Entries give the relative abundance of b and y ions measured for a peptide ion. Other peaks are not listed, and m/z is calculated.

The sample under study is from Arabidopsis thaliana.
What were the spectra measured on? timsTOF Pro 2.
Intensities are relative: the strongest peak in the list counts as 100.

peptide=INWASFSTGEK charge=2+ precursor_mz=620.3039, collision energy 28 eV
228.1343 67 b2
414.2136 86 b3
434.2245 100 y4
485.2507 94 b4
668.3250 71 y6
755.3570 68 y7
826.3941 66 y8
1012.4734 43 y9
1126.5164 44 y10

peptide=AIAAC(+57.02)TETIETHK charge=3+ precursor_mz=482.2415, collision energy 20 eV
514.2620 48 y4
559.7610 99 y9^2
595.2795 86 y10^2
630.7981 100 y11^2
717.3236 68 b7
728.3937 99 y6
857.4363 65 y7
1118.5146 59 y9

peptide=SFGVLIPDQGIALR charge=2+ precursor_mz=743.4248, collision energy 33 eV
292.1292 27 b3
504.2816 96 b5
617.3657 62 b6
657.4042 32 y6
772.4312 50 y7
869.4839 100 y8
982.5680 33 y9
1095.6521 5 y10